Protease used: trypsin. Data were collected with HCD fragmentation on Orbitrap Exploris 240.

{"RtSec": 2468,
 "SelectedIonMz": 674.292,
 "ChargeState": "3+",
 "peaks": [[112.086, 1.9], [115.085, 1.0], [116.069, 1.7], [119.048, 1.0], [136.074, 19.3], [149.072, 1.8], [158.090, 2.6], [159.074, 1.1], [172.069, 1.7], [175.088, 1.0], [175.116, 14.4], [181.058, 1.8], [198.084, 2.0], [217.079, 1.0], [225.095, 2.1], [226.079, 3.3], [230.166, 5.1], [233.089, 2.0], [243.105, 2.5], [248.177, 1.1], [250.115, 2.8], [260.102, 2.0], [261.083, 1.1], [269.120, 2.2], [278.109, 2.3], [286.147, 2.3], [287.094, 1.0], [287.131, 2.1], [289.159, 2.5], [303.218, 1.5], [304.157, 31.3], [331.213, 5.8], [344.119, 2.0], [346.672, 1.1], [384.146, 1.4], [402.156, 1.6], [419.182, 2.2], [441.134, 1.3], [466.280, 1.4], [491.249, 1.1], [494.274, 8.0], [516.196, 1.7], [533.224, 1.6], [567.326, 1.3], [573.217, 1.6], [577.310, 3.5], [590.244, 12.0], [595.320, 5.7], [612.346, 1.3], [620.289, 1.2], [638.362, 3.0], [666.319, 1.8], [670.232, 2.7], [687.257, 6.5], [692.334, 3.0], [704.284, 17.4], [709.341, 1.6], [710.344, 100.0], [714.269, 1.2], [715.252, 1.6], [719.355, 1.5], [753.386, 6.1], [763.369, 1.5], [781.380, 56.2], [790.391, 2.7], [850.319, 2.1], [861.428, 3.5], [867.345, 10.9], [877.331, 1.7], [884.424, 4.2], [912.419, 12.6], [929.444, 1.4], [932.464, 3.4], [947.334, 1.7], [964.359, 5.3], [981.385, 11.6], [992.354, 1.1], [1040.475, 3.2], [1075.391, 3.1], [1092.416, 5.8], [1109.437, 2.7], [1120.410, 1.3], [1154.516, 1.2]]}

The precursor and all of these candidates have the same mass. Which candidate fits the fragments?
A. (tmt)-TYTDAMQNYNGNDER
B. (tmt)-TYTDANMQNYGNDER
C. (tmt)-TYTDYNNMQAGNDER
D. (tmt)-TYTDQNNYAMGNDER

A; (tmt)-TYTDAMQNYNGNDER.

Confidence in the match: 0.99
Interpreted peaks: 710.34 = b4, 781.38 = b5, 304.16 = y2, 136.07 = immonium Y, 704.28 = y6, 175.12 = y1, 912.42 = b6, 590.24 = y5, 981.39 = y8, 867.35 = y7, 494.27 = b2, 687.26 = y6-NH3, 753.39 = a5, 331.21 = b1, 1092.42 = y9-NH3, 595.32 = b3, 964.36 = y8-NH3, 230.17 = intact tag, 884.42 = a6, 577.31 = b3-H2O, 1040.48 = b7, 692.33 = b4-H2O, 250.12 = int NY-CO, 1109.44 = y9, 158.09 = y1-NH3, 243.11 = int QN, 286.15 = y2-H2O, 278.11 = int NY, 419.18 = y3, 287.13 = y2-NH3, 850.32 = y7-NH3, 260.10 = int MQ, 112.09 = immonium R-NH3, 172.07 = int NG, 516.20 = y4-NH3, 533.22 = y4, 573.22 = y5-NH3, 402.16 = y3-NH3, 763.37 = b5-H2O, 303.22 = a1, 466.28 = a2, 567.33 = a3, 1154.52 = b8, 287.09 = int GND, 217.08 = int TD